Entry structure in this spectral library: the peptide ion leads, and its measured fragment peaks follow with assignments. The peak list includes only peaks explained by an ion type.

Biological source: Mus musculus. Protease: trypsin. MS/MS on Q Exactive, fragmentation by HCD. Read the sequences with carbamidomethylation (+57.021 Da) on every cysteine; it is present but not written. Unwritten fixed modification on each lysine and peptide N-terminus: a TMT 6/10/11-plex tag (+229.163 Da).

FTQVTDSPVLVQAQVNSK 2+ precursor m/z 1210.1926
169.135 -> 37 (int(PV-28))
197.128 -> 33 (int(PV))
228.135 -> 34 (int(QV))
230.170 -> 999 (intact tag)
310.213 -> 36 (int(PVL))
349.244 -> 152 (a1)
376.276 -> 244 (y1)
377.239 -> 258 (b1)
397.246 -> 39 (int(SPVL))
450.292 -> 56 (a2)
463.307 -> 193 (y2)
478.285 -> 231 (b2)
577.351 -> 305 (y3)
588.335 -> 53 (b3-18)
606.345 -> 436 (b3)
676.417 -> 164 (y4)
705.413 -> 231 (b4)
804.478 -> 103 (y5)
806.457 -> 114 (b5)
875.516 -> 156 (y6)
921.488 -> 490 (b6)
980.517 -> 46 (a7)
986.552 -> 47 (y7-17)
1003.571 -> 173 (y7)
1008.520 -> 250 (b7)
1102.644 -> 133 (y8)
1176.649 -> 54 (a9)
1204.638 -> 196 (b9)
1215.734 -> 71 (y9)
1317.724 -> 150 (b10)
1411.844 -> 77 (y11)
1416.781 -> 51 (b11)
1498.878 -> 80 (y12)
How sure: high

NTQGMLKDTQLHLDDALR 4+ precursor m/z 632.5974
101.071 -> 81 (imm Q)
104.053 -> 112 (imm M)
110.071 -> 999 (imm H)
158.092 -> 93 (y1-17)
175.119 -> 431 (y1)
223.155 -> 159 (int(LH-28))
230.114 -> 61 (int(TQ))
230.170 -> 352 (intact tag)
251.150 -> 157 (int(LH))
271.176 -> 74 (y2-17)
302.098 -> 100 (int(DDA))
344.146 -> 59 (int(LDD))
344.213 -> 142 (b1)
359.240 -> 520 (y3)
415.182 -> 77 (int(LDDA))
420.222 -> 299 (y7^2)
445.261 -> 156 (b2)
473.294 -> 73 (int(KD))
474.266 -> 381 (y4)
481.201 -> 46 (int(HLDD))
573.320 -> 107 (b3)
586.375 -> 72 (int(LKD))
589.294 -> 611 (y5)
616.364 -> 162 (b7^2)
630.341 -> 477 (b4)
673.878 -> 502 (b8^2)
702.377 -> 946 (y6)
715.398 -> 80 (b9-18^2)
723.711 -> 72 (b15^3)
724.053 -> 107 (b15^3 isotope)
724.404 -> 283 (b9^2)
761.380 -> 288 (b5)
779.421 -> 53 (b10-18^2)
788.432 -> 817 (b10^2)
839.436 -> 607 (y7)
844.971 -> 267 (b11^2)
874.466 -> 61 (b6)
952.520 -> 152 (y8)
1181.620 -> 57 (y10)
How sure: very high